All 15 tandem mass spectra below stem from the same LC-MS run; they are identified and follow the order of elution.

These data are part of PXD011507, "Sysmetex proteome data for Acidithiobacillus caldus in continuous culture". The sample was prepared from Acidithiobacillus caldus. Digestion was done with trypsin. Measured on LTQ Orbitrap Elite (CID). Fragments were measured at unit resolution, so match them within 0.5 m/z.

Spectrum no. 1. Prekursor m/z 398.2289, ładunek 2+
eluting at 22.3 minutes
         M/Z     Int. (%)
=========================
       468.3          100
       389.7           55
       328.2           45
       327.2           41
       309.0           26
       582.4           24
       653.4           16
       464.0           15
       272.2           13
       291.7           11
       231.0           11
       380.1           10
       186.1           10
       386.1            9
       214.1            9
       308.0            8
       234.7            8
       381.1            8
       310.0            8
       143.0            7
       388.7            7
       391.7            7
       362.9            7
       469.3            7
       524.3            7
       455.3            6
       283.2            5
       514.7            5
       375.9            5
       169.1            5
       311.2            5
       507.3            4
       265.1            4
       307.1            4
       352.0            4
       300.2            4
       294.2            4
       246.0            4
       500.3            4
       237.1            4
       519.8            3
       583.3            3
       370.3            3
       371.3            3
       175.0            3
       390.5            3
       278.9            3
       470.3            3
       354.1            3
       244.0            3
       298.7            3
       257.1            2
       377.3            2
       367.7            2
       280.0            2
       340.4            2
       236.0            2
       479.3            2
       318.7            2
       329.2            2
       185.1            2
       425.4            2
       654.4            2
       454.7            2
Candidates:
1. AAANPVPR	99%
Elemental formula: C34H58N12O10 | Monoisotopic mass: 794.4399 Da | Mass error: +4.2 ppm | Taxon: Acidithiobacillus caldus
Fragment matches:
ion	m/z
y4	468.3
b4	328.2
y6(2+)	327.2
y5	582.4
y6	653.4
y2	272.2
y5(2+)	291.7
a3	186.1
b3	214.1
b2	143.0
y4 M+1	469.3
b6	524.3
b6-NH3	507.3
y5 M+1	583.3
y6 M+1	654.4

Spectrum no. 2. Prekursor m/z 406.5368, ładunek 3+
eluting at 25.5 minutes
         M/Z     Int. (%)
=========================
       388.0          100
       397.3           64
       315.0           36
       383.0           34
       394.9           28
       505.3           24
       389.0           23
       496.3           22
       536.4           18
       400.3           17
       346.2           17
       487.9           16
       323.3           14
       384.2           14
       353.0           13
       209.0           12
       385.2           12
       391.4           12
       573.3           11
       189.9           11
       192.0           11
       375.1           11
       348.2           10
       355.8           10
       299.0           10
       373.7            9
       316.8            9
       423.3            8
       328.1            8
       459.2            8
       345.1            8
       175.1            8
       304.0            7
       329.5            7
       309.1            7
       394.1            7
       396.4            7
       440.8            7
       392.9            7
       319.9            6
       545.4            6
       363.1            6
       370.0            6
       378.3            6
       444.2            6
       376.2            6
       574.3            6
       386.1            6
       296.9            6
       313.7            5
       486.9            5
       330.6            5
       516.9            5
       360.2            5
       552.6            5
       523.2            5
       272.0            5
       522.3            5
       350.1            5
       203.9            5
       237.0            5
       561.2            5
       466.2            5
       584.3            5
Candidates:
1. AHEGLHEAPEK	99%
Elemental formula: C52H80N16O18 | Monoisotopic mass: 1216.5836 Da | Mass error: +4.0 ppm | Taxon: Acidithiobacillus caldus
Fragment matches:
ion	m/z
b7(2+)	388.0
b9(3+)	315.0
y10(3+)	383.0
y9(2+)	505.3
b10(2+)	536.4
b6(2+)	323.3
b2	209.0
y5	573.3
y6(2+)	355.8
b8(2+)	423.3
y4	444.2
y5 M+1	574.3

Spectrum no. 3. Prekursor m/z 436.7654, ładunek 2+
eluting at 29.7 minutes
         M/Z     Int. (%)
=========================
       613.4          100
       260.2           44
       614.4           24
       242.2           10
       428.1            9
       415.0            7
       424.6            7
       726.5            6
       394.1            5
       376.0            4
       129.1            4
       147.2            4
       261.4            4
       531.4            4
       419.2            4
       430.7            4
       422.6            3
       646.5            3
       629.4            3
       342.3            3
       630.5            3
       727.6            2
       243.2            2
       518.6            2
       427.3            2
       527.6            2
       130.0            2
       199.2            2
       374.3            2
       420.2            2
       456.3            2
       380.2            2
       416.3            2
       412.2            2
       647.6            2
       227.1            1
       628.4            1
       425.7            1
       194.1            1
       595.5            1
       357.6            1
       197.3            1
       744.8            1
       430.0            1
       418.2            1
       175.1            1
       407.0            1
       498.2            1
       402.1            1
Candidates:
1. LLDRDIK	99%
Elemental formula: C38H69N11O12 | Monoisotopic mass: 871.5127 Da | Mass error: +4.0 ppm
Fragment matches:
ion	m/z
b5	613.4
y2	260.2
b5 M+1	614.4
y2-H2O	242.2
parent-H2O(2+)	428.1
b6	726.5
y1-H2O	129.1
y1	147.2
y4	531.4
y5	646.5
y5-NH3	629.4
b3	342.3
b6 M+1	727.6
a2	199.2
y5 M+1	647.6

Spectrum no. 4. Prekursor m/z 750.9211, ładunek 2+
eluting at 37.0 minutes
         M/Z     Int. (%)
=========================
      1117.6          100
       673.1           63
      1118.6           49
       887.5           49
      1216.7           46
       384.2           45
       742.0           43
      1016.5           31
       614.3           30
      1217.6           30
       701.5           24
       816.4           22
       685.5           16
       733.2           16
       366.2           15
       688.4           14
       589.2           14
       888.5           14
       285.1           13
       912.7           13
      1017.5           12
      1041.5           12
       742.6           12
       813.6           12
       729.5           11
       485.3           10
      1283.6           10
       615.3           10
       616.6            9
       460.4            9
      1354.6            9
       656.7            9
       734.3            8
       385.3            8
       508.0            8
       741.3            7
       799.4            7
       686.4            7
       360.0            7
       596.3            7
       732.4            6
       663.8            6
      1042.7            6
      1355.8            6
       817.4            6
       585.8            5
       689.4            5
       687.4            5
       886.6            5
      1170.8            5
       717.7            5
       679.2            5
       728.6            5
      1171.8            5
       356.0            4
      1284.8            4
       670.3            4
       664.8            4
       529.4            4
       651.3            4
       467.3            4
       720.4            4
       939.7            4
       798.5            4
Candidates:
1. VGKVTEAQVEEIAK	99%
Elemental formula: C65H113N17O23 | Monoisotopic mass: 1499.8195 Da | Mass error: +5.4 ppm | Taxon: Acidithiobacillus caldus
Fragment matches:
ion	m/z
y10	1117.6
y12(2+)	673.1
y10 M+1	1118.6
y8	887.5
y11	1216.7
b4	384.2
parent-H2O(2+)	742.0
y9	1016.5
b6	614.3
y11 M+1	1217.6
y13(2+)	701.5
y7	816.4
b7	685.5
b4-H2O	366.2
y6	688.4
y5	589.2
y8 M+1	888.5
b3	285.1
y9 M+1	1017.5
b10	1041.5
b5	485.3
b12	1283.6
b6 M+1	615.3
y4	460.4
b13	1354.6
b4 M+1	385.3
y7-NH3	799.4
b7 M+1	686.4
b6-H2O	596.3
b10 M+1	1042.7
b13 M+1	1355.8
y7 M+1	817.4
b11(2+)	585.8
y6 M+1	689.4
b12 M+1	1284.8
y6-H2O	670.3
b5-H2O	467.3
y7-H2O	798.5

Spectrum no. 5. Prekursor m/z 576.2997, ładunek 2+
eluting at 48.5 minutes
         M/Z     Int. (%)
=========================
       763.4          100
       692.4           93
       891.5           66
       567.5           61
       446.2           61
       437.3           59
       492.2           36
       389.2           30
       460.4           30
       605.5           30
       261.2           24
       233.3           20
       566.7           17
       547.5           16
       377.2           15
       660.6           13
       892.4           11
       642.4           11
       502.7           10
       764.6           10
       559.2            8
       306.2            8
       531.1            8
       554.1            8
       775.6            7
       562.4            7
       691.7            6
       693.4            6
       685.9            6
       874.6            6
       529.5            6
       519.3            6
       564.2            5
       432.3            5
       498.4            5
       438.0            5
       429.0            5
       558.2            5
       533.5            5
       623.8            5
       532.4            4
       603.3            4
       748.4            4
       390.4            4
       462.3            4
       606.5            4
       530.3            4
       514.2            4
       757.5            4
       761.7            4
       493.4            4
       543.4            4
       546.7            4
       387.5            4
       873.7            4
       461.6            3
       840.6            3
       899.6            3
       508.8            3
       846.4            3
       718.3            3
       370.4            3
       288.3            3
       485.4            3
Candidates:
1. FLQASLDAMR	99%
Elemental formula: C50H82N14O15S | Monoisotopic mass: 1150.5805 Da | Mass error: +3.8 ppm | Taxon: Acidithiobacillus caldus
Fragment matches:
ion	m/z
y7	763.4
y6	692.4
y8	891.5
parent-H2O(2+)	567.5
y8(2+)	446.2
y4	492.2
b3	389.2
b4	460.4
y5	605.5
b2	261.2
a2	233.3
y3	377.2
b6	660.6
y8 M+1	892.4
b6-H2O	642.4
y9(2+)	502.7
y7 M+1	764.6
y2	306.2
y6 M+1	693.4
a5	519.3
a4	432.3
b3 M+1	390.4
y5 M+1	606.5
b7-H2O	757.5
y4 M+1	493.4
b4 M+1	461.6
b8	846.4

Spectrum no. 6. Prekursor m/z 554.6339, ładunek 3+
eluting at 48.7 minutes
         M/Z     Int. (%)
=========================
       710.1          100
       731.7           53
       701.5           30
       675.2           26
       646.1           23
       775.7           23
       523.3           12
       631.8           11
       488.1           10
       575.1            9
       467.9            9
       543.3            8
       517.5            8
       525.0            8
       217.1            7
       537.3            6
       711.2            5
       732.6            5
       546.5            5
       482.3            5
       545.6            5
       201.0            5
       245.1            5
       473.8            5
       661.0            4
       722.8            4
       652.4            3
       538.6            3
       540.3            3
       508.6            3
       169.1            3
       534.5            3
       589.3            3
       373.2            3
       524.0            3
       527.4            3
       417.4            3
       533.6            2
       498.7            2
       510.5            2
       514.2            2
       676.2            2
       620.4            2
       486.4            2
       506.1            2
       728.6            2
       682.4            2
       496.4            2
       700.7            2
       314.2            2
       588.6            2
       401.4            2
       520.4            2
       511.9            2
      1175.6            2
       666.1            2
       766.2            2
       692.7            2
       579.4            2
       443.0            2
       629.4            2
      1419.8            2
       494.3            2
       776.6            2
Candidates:
1. AELSLDVTPHIAPNGK	99%
Elemental formula: C73H120N20O24 | Monoisotopic mass: 1660.8784 Da | Mass error: +0.9 ppm | Taxon: Acidithiobacillus caldus
Fragment matches:
ion	m/z
y14(2+)	731.7
y13(2+)	675.2
b10-H2O(2+)	523.3
y12(2+)	631.8
y14(3+)	488.1
y11(2+)	575.1
y9(2+)	467.9
y10(2+)	517.5
b2	201.0
a4	373.2
y8(2+)	417.4
b5	514.2
b3	314.2

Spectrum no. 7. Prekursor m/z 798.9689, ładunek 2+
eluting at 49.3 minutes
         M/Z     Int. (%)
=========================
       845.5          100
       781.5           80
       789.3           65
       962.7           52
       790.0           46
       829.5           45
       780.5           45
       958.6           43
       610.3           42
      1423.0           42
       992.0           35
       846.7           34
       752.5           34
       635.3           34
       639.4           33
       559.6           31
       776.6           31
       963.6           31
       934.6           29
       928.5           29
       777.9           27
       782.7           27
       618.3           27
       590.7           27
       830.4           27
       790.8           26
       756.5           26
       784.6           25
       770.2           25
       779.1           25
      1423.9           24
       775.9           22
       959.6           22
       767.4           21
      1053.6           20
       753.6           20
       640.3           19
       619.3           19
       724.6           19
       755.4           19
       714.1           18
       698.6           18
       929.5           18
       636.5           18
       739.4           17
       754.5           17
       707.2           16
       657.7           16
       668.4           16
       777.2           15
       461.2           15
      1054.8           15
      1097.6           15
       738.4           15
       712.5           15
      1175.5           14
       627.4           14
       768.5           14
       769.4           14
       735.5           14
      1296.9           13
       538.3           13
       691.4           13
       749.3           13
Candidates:
1. ALVAQRLPLPAYER	99%
Elemental formula: C73H121N21O19 | Monoisotopic mass: 1595.9148 Da | Mass error: +5.3 ppm | Taxon: Acidithiobacillus caldus
Fragment matches:
ion	m/z
y7	845.5
b9	962.7
y8	958.6
y7 M+1	846.7
b7	752.5
y5	635.3
b6	639.4
b9 M+1	963.6
a9	934.6
y5-NH3	618.3
y8 M+1	959.6
b7 M+1	753.6
y5 M+1	636.5
y12(2+)	707.2
y11(2+)	657.7
y9-NH3	1097.6
b7-NH3	735.5
y4	538.3

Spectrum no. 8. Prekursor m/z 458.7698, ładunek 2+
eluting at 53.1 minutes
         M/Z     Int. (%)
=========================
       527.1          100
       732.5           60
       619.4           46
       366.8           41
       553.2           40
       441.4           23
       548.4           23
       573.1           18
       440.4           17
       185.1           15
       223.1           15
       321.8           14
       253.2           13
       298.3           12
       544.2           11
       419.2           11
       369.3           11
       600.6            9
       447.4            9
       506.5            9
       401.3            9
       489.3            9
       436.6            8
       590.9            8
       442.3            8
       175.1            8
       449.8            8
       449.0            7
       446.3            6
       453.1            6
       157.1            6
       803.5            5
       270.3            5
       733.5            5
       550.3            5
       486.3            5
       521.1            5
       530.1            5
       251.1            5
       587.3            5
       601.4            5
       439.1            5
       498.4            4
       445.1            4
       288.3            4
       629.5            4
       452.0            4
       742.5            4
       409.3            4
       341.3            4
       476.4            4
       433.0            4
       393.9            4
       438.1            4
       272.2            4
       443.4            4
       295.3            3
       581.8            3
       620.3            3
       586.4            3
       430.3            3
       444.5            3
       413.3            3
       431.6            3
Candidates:
1. LAIAEMLR	95%
2. LALAEMIR	5%
Elemental formula: C40H73N11O11S | Monoisotopic mass: 915.5212 Da | Mass error: +4.2 ppm
Fragment matches under the best match:
ion	m/z
y6	732.5
y5	619.4
y6(2+)	366.8
y4	548.4
b2	185.1
b3	298.3
y3	419.2
b4	369.3
y3-H2O	401.3
y1	175.1
y7	803.5
y6 M+1	733.5
b5	498.4
y2	288.3
b6	629.5
b7	742.5
y5 M+1	620.3

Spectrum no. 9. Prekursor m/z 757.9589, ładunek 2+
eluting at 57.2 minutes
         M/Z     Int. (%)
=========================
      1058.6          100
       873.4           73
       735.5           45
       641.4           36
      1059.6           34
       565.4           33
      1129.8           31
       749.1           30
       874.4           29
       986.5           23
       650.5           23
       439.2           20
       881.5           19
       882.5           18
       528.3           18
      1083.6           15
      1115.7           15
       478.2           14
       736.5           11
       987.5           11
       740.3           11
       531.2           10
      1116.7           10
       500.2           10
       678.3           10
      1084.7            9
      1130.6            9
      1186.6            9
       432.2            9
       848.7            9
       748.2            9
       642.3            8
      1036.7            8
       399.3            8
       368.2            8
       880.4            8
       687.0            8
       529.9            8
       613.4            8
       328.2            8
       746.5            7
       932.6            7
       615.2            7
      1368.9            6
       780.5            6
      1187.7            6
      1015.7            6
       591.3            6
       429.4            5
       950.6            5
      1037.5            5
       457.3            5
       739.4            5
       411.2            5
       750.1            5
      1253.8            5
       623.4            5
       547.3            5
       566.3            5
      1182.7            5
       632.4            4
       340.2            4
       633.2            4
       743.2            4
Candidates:
1. AAGSVAPLLGLPIAHK	99%
Elemental formula: C70H119N19O18 | Monoisotopic mass: 1513.8980 Da | Mass error: +3.4 ppm | Taxon: Acidithiobacillus caldus
Fragment matches:
ion	m/z
y10	1058.6
y7	735.5
y10 M+1	1059.6
y5	565.4
y11	1129.8
parent-H2O(2+)	749.1
b6-H2O	439.2
y7 M+1	736.5
y11 M+1	1130.6
b5-H2O	368.2
y14(2+)	687.0
y10(2+)	529.9
b11-H2O	932.6
b15	1368.9
b9	780.5
a6	429.4
b11	950.6
b6	457.3
y5-H2O	547.3
y5 M+1	566.3

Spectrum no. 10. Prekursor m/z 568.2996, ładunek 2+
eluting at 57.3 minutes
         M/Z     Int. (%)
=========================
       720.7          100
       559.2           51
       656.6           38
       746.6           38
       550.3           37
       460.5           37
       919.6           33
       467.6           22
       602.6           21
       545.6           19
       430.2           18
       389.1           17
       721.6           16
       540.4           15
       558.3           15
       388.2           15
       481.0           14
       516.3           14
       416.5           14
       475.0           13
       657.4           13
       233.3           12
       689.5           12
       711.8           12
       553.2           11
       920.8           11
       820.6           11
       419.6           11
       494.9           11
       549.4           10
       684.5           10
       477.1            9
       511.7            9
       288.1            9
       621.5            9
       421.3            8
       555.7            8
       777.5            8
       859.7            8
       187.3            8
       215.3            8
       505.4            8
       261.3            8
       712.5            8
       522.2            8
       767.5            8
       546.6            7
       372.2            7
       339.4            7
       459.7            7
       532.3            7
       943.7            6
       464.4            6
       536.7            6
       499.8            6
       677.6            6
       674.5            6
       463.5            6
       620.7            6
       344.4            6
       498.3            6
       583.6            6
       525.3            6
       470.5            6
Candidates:
1. EFLGSWQLR	99%
Elemental formula: C53H78N14O14 | Monoisotopic mass: 1134.5822 Da | Mass error: +2.2 ppm | Taxon: Acidithiobacillus caldus
Fragment matches:
ion	m/z
parent-H2O(2+)	559.2
y6	746.6
y4	602.6
y3	416.5
y5	689.5
a7	820.6
y7	859.7
b8-H2O	943.7

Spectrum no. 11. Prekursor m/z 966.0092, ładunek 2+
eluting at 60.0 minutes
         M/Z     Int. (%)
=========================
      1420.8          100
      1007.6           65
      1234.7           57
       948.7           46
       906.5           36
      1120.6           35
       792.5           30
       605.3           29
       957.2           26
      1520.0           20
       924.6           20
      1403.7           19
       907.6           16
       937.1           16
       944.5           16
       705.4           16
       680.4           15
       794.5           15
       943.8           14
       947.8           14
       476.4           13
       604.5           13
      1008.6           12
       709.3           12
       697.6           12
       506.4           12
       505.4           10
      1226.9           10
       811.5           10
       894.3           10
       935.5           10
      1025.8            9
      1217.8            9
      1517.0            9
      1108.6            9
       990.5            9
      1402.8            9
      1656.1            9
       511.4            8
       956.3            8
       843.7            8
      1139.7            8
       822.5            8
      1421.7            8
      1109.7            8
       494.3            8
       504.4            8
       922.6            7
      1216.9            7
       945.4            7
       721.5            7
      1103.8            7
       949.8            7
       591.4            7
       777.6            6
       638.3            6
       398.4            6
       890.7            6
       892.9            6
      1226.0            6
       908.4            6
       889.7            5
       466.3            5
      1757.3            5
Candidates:
1. LNALVWNLTNSNDTVTR	99%
Elemental formula: C83H135N25O28 | Monoisotopic mass: 1929.9908 Da | Mass error: +6.7 ppm | Taxon: Acidithiobacillus caldus
Fragment matches:
ion	m/z
y12	1420.8
y9	1007.6
y11	1234.7
y8	906.5
y10	1120.6
y7	792.5
parent-H2O(2+)	957.2
y13	1520.0
b8	924.6
y12-NH3	1403.7
y6	705.4
b6-NH3	680.4
b7-NH3	794.5
y4	476.4
y9 M+1	1008.6
b6	697.6
b11	1226.9
b7	811.5
y9-NH3	990.5
y12-H2O	1402.8
b15	1656.1
b5	511.4
y15-H2O(2+)	843.7
b10	1139.7
y12 M+1	1421.7
b5-NH3	494.3
y9(2+)	504.4
y5	591.4

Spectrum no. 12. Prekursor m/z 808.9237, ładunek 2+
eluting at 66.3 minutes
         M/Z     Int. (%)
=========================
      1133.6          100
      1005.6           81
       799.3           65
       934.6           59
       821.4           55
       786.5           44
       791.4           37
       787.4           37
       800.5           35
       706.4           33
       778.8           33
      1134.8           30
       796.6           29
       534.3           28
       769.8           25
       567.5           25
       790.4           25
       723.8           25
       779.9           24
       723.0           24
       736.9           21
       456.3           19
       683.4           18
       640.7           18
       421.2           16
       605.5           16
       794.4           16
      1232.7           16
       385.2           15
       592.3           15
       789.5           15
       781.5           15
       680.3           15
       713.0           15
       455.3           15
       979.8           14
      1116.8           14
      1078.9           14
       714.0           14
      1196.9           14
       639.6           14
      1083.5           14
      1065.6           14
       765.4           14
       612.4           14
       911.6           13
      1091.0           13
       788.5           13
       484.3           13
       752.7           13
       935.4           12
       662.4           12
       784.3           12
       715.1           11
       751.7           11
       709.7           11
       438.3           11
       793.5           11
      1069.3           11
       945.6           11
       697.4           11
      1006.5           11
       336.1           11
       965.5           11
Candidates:
1. LGVDVQALDTALMDR	99%
Elemental formula: C68H117N19O24S | Monoisotopic mass: 1615.8240 Da | Mass error: +5.5 ppm | Taxon: Acidithiobacillus caldus
Fragment matches:
ion	m/z
y10	1133.6
y9	1005.6
y8	934.6
y7	821.4
y6	706.4
y10 M+1	1134.8
b8	796.6
y4	534.3
y10(2+)	567.5
a5	456.3
b7	683.4
y3	421.2
y11	1232.7
b4	385.2
b11-H2O	1065.6
b6	612.4
b9	911.6
b5	484.3
y8 M+1	935.4
y9 M+1	1006.5

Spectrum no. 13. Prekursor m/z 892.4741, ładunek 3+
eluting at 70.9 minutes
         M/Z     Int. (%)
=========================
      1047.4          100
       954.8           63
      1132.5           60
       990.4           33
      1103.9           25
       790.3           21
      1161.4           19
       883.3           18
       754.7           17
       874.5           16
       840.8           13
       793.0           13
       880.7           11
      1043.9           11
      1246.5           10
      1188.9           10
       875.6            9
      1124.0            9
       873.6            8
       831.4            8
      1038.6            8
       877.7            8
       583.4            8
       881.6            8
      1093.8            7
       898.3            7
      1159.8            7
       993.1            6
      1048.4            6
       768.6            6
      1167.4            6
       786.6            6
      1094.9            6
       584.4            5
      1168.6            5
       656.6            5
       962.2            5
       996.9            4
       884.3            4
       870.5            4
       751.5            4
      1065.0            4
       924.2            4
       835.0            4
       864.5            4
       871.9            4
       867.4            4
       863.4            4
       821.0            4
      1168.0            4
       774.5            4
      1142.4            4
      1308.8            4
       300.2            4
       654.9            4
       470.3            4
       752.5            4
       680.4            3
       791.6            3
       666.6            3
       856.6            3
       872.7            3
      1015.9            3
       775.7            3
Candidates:
1. ALDLGINAIDTAPVYGFGRAEDIVGK	90%
Elemental formula: C120H191N31O38 | Monoisotopic mass: 2674.3966 Da | Mass error: +1.4 ppm | Taxon: Acidithiobacillus caldus
Fragment matches:
ion	m/z
y20(2+)	1047.4
y18(2+)	954.8
y22(2+)	1132.5
y19(2+)	990.4
y21(2+)	1103.9
y15(2+)	790.3
y14(2+)	754.7
y16(2+)	840.8
b16(2+) or y23(3+)	793.0
y24(2+)	1246.5
y23(2+)	1188.9
b6	583.4
b8	768.6
b12	1168.6
y8-NH3	870.5
b8-NH3	751.5
b9-NH3	864.5
b3	300.2
b5	470.3
b7-NH3	680.4

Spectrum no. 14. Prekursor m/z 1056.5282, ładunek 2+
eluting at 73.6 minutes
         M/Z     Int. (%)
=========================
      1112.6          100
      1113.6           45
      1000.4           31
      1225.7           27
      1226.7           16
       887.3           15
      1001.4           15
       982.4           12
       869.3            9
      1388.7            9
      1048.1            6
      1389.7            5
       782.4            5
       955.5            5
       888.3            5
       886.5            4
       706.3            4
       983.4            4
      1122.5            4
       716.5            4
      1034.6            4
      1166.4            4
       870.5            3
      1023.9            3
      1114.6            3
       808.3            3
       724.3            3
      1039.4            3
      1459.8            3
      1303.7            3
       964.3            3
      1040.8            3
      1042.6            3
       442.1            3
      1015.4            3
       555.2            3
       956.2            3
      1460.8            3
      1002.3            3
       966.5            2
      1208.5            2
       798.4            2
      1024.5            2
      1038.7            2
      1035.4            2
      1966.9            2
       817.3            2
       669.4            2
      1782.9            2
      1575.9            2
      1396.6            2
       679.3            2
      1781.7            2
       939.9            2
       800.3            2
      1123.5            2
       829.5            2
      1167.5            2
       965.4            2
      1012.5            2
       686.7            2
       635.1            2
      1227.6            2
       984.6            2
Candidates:
1. SDFGMDAYLPEGLSNAIAIK	99%
Elemental formula: C94H146N22O31S | Monoisotopic mass: 2111.0245 Da | Mass error: +8.2 ppm | Taxon: Acidithiobacillus caldus
Fragment matches:
ion	m/z
y11	1112.6
y11 M+1	1113.6
b9	1000.4
y12	1225.7
y12 M+1	1226.7
b8	887.3
b9 M+1	1001.4
b9-H2O	982.4
b8-H2O	869.3
y13	1388.7
y13 M+1	1389.7
y18(2+)	955.5
b8 M+1	888.3
y9	886.5
b7-H2O	706.3
b9-H2O M+1	983.4
y7	716.5
b8-H2O M+1	870.5
b7	724.3
y14	1459.8
y14 M+1	1460.8
b11-H2O	1208.5
b13	1396.6
b17	1781.7
y8	829.5
b6-H2O	635.1

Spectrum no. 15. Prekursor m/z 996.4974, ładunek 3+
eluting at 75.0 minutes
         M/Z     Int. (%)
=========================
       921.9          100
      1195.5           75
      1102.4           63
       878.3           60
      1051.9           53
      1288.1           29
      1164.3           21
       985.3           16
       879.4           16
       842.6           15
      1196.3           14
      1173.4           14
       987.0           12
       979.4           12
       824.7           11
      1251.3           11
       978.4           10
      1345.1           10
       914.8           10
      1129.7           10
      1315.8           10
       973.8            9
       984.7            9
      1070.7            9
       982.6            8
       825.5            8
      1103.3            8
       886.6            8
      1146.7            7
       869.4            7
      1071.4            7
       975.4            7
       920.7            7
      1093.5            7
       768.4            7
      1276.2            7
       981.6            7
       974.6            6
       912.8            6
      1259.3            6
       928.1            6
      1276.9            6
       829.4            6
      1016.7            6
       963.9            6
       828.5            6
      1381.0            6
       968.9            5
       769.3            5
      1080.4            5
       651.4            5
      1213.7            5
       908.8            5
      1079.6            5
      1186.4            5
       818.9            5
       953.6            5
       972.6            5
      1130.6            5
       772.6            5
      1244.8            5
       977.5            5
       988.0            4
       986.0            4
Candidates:
1. VEANGQWTLFSPNEVADLHDLTGQAFK	99%
Elemental formula: C134H199N35O43 | Monoisotopic mass: 2986.4461 Da | Mass error: +8.1 ppm
Fragment matches:
ion	m/z
y17(2+)	921.9
y21(2+)	1195.5
y20(2+)	1102.4
y16(2+)	878.3
y19(2+)	1051.9
y23(2+)	1288.1
y24(2+)	1345.1
y10	1129.7
y12	1315.8
b8	886.6
b10	1146.7
b9-H2O	981.6
y22(2+)	1259.3
y15(2+)	829.4
y9	1016.7
y6	651.4
y10 M+1	1130.6
y14(2+)	772.6